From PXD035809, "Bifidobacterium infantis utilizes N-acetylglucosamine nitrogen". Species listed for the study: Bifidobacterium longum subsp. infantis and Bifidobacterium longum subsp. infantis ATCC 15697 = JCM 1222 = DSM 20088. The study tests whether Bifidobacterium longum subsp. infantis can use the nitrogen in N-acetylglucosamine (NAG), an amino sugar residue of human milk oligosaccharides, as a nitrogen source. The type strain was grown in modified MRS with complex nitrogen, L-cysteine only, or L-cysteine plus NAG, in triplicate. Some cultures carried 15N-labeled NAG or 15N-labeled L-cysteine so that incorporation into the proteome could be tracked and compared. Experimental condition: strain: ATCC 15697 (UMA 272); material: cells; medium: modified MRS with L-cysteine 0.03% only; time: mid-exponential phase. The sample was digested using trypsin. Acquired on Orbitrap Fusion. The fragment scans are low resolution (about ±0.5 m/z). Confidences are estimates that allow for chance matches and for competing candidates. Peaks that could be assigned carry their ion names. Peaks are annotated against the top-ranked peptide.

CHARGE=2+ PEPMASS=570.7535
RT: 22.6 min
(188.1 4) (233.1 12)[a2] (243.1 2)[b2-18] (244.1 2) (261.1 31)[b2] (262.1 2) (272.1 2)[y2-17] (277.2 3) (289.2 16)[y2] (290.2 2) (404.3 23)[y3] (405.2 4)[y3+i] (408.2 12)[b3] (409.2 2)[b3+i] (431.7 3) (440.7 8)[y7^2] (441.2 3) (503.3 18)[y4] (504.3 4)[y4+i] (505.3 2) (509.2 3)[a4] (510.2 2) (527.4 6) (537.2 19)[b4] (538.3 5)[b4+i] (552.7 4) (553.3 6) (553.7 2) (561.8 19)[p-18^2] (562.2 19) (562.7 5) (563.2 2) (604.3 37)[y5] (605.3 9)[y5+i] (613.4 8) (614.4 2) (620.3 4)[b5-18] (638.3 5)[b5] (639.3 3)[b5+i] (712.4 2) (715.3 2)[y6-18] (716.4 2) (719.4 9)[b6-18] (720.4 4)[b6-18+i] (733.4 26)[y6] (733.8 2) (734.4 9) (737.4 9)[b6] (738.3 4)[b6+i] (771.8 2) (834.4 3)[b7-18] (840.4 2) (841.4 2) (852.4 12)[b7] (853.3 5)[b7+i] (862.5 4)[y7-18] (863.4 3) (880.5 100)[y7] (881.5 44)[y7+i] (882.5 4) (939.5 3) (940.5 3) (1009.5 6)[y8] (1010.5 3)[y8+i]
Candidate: MEFETVDNR
Probability: 0.99
Alternative assignments: none
Chemical formula: C47H73N13O18S
Matched intensity: 81%
Bonds covered: 7 of 8
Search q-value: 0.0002
From protein: Elongation factor P (efp, B7GPV9)
Taxon: Bifidobacterium longum
Order taken from the database: N8-R9